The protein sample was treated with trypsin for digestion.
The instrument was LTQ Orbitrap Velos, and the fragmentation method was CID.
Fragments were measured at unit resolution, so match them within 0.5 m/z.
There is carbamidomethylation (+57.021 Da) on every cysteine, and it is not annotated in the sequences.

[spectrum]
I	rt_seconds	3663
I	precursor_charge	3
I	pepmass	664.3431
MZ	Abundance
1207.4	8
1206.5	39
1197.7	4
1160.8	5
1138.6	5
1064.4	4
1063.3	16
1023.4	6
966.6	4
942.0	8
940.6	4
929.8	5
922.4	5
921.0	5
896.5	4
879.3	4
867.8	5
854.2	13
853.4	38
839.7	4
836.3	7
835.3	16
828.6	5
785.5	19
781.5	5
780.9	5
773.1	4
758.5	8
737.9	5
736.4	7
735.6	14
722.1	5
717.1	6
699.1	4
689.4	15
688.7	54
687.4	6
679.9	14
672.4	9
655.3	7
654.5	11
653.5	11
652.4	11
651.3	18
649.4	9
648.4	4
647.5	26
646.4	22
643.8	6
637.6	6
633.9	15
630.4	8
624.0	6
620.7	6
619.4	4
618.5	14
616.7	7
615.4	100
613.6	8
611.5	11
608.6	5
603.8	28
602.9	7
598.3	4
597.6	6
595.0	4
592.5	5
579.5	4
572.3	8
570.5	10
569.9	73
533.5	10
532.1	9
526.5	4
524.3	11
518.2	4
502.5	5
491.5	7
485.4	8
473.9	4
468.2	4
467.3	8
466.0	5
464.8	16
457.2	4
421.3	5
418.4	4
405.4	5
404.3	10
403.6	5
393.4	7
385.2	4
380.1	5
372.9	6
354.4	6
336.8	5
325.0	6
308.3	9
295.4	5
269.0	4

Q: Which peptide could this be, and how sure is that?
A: {"TGVDFFSVPIE[Methyl]LGPNGAEK": "high, 90%"}

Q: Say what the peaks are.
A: y6 at 615.4; y11 2+ at 569.9; b13 2+ at 688.7; b11 at 1206.5; b8 at 853.4; b11 2+ at 603.8; y8 or b15-H2O 2+ at 785.5; b12-H2O 2+ at 651.3; y9 2+ at 464.8; b8-H2O at 835.3; b13-H2O 2+ at 679.9; b8 M+1 at 854.2; y4 at 404.3; b10 2+ at 532.1; b6-H2O at 649.4; y6 2+ at 308.3; y7 at 672.4; b11 M+1 at 1207.4; b8-H2O M+1 at 836.3; y11 at 1138.6; y5 at 518.2

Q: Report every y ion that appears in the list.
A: y4, y5, y6, y7, y9 and y11.

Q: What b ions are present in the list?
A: b8, b10, b11 and b13.

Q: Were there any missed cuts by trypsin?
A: Missed sites: 0.

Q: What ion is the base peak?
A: Ion: y6. m/z: 615.4. Corresponds to the last 6 residues (PNGAEK), charge 1+.